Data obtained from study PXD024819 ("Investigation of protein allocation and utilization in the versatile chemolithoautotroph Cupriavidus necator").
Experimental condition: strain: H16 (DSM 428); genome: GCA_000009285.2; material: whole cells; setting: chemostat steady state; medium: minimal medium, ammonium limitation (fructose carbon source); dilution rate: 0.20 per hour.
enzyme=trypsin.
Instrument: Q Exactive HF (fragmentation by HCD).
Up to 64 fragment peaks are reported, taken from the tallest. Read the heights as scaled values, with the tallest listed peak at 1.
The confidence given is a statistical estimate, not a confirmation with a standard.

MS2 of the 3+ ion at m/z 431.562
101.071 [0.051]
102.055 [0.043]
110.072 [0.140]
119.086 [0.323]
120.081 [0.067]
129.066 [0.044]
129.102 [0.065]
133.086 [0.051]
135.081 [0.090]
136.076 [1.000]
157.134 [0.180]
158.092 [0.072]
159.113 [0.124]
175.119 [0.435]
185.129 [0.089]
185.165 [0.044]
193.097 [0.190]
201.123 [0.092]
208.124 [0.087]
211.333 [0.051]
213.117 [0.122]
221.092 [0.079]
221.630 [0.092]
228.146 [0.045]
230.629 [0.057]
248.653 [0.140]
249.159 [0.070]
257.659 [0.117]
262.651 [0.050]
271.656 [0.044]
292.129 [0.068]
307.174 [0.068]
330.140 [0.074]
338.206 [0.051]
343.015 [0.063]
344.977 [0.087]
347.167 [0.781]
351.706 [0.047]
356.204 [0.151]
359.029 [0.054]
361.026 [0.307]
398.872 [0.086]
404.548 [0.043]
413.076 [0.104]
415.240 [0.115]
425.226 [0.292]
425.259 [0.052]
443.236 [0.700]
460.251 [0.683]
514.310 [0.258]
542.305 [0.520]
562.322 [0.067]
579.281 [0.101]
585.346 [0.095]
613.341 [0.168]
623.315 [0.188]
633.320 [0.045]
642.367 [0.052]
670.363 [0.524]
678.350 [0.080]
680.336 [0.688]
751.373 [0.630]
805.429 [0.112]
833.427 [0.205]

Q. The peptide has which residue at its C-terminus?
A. R, arginine.

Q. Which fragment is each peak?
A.
101.071,Q immonium
129.066,int(AG)
136.076,Y immonium
158.092,y1-NH3
175.119,y1
193.097,int(GY-CO)
213.117,b4-H2O++
221.092,int(GY)
228.146,b2
230.629,y4++
262.651,b5-H2O++
271.656,b5++
292.129,int(AGY)
307.174,b6++
330.140,y3-NH3
347.167,y3
356.204,b3
415.240,a4
425.226,b4-H2O
443.236,b4
460.251,y4
514.310,a5
542.305,b5
585.346,a6
613.341,b6
623.315,y5
642.367,a7
670.363,b7
680.336,y6
751.373,y7
805.429,a8
833.427,b8

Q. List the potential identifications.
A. RAQSVAGYLGDR
Certainty: secure

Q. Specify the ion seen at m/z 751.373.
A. What appears at m/z 751.373 is y7, namely the last 7 residues (AGYLGDR), charge 1+.

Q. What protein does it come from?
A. OmpA family protein (H16_A2944, Q0K7K1), residues 159 to 170.

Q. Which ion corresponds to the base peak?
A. The peak at m/z 136.076 belongs to Y immonium, i.e. the immonium ion of tyrosine.

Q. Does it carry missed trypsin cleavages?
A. 1 in total, after R1.